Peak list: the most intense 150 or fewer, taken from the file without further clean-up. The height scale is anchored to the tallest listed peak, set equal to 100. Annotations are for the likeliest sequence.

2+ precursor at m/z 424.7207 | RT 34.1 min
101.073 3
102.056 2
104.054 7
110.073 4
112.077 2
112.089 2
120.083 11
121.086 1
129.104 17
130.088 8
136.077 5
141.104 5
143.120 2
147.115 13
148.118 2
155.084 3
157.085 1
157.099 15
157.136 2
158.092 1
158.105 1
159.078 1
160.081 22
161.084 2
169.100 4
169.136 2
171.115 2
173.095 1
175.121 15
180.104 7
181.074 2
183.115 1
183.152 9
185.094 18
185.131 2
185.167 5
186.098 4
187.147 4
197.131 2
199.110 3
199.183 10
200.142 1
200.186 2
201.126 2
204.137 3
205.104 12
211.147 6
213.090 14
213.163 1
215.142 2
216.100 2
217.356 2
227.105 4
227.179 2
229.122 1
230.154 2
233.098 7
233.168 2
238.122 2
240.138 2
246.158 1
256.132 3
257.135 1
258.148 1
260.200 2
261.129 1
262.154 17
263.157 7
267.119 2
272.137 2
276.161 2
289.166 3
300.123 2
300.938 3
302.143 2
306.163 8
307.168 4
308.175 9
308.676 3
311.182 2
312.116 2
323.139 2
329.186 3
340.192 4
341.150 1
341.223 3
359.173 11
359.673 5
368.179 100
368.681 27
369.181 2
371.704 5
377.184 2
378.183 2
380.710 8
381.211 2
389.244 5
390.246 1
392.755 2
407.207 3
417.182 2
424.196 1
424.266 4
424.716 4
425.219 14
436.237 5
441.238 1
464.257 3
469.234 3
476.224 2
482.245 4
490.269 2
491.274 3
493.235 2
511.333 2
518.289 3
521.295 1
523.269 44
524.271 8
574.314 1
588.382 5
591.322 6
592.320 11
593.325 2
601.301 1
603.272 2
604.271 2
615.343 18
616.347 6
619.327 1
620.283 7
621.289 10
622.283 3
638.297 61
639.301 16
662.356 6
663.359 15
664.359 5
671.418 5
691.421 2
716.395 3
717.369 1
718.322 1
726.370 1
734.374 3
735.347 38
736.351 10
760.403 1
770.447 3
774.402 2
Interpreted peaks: 175.12 = y1 +R | 289.17 = y2 +N | 436.24 = y3 +F | 523.27 = y4 +S | 638.30 = y5 +D | 735.35 = y6 +P | 368.18 = y6++ | 211.15 = b2 +LP | 158.09 = y1-NH3 | 272.14 = y2-NH3 | 620.28 = y5-H2O | 718.32 = y6-NH3 | 359.17 = y6-H2O++ | 183.15 = a2 | 185.09 = internal-PD-CO | 213.09 = internal-PD | 300.12 = internal-PDS | 112.09 = R-NH3 immonium | 120.08 = F immonium | 121.09 = F immonium 13C | 186.10 = internal-PD-CO 13C | 359.67 = y6-H2O++ 13C | 368.68 = y6++ 13C | 369.18 = y6++ 13C2 | 524.27 = y4 13C | 639.30 = y5 13C | 736.35 = y6 13C
Interpretation: LPDSFNR [confident, 99%]
Modifications: none
Monoisotopic mass: 847.4188 Da
Error: +9.5 ppm
Intensity explained: 46%
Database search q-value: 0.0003

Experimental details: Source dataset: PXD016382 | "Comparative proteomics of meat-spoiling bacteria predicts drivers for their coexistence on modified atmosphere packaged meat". Digestion enzyme: trypsin. MS2 spectra: HCD, acquired on Q Exactive HF-X.